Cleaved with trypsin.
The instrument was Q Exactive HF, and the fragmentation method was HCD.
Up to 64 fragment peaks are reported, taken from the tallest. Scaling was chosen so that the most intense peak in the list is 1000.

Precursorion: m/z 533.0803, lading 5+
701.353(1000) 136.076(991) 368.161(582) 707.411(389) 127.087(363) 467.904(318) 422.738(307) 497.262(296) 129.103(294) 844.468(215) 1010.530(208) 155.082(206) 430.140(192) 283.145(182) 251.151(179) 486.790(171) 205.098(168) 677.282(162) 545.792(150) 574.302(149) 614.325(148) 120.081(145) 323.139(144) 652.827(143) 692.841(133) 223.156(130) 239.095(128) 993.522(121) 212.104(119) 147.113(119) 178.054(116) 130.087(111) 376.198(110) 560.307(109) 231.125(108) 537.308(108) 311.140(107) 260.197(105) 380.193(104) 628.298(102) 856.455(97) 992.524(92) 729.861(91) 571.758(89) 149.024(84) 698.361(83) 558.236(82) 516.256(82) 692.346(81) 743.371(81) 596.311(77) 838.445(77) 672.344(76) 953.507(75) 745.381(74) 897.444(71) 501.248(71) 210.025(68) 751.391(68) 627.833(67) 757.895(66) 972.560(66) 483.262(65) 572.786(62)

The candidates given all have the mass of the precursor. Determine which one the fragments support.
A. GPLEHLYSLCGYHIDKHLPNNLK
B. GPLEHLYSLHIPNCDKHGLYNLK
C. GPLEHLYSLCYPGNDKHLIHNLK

B, peptide GPLEHLYSLHIPNCDKHGLYNLK. Matched b and y ion counts: 6 for A, 17 for B and 6 for C.

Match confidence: 0.99
Assigned peaks: [(127.087, "a2"), (129.103, "y1-18"), (130.087, "y1-17"), (136.076, "imm Y"), (147.113, "y1"), (155.082, "b2"), (212.104, "int. PN"), (223.156, "int. HL-28"), (251.151, "int. HL"), (260.197, "y2"), (380.193, "int. LEH"), (422.738, "y7^2+"), (430.140, "int. PNCD"), (467.904, "y12^3+"), (486.790, "y8^2+"), (501.248, "int. HLYS"), (516.256, "b5-18"), (537.308, "y4"), (558.236, "int. PNCDK"), (574.302, "b10^2+"), (652.827, "y11^2+"), (672.344, "y17^3+"), (692.346, "y12-18^2+"), (692.841, "y12-17^2+"), (701.353, "y12^2+"), (707.411, "y6"), (757.895, "y13^2+"), (844.468, "y7"), (897.444, "b8"), (972.560, "y8"), (992.524, "b9-18"), (1010.530, "b9")]